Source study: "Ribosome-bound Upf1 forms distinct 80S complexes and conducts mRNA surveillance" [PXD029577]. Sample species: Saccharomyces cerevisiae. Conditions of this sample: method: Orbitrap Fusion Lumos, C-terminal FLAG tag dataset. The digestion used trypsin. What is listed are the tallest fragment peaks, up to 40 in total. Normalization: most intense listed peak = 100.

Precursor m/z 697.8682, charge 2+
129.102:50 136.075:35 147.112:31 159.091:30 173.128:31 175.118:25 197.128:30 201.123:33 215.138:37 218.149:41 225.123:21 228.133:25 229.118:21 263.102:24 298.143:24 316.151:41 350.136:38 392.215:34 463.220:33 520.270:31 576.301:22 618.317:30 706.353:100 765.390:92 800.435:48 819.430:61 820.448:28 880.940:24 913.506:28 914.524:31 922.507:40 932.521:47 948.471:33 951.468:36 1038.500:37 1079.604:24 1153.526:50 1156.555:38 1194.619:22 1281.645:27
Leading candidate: LSDFLIWQASSK (99%)
Mods: none
Elemental formula: C65H99N15O19
Calculated mass: 1393.7242 Da
Precursor error: -1.7 ppm
Intensity explained: 51%
Backbone bonds with an ion: 9 of 11
From protein: Dehydrodolichyl diphosphate synthase complex subunit RER2 (RER2, P35196)
Location: 214-225
Order not shown by the fragments: A9-S11
Interpreted peaks: y1-H2O at 129.102, y1 at 147.112, imm(W) at 159.091, a2 at 173.128, b2 at 201.123, internal DF at 263.102, b3-H2O at 298.143, b3 at 316.151, internal SDF at 350.136, y4 at 392.215, b4 at 463.220, y5 at 520.270, b5 at 576.301, y6 at 706.353, y7 at 819.430, y8-H2O at 914.524, y8 at 932.521, y9 at 1079.604, y10 at 1194.619, y11 at 1281.645